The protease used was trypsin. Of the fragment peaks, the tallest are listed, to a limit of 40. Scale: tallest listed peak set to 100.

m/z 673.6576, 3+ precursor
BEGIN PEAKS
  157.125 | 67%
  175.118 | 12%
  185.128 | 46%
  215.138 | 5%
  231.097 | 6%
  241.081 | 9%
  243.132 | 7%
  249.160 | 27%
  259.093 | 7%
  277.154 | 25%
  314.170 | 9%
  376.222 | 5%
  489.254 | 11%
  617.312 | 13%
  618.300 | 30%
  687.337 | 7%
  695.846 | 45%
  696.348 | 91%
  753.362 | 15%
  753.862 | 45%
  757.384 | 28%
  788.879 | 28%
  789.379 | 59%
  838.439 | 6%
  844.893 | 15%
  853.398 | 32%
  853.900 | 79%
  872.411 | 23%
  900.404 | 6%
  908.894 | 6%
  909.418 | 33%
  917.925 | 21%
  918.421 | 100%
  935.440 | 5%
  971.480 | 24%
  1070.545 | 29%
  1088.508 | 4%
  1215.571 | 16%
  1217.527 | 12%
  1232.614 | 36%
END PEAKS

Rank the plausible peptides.
ALEEADGTPFRVDEWQR (prob. 0.99)

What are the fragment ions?
175.118	y1
185.128	b2
314.170	b3
489.254	y3
618.300	y4
687.337	y11-17^2
695.846	y11^2
753.362	y12^2
788.879	y13^2
844.893	y14-17^2
853.398	y14^2
909.418	y15-17^2
917.925	y15^2
971.480	y7-17
1232.614	y9
Probably mixed in: LYVVDVRPGDVD [z=2] - b2 277.154, b3 376.222, y7 757.384, y8 872.411, y10 1070.545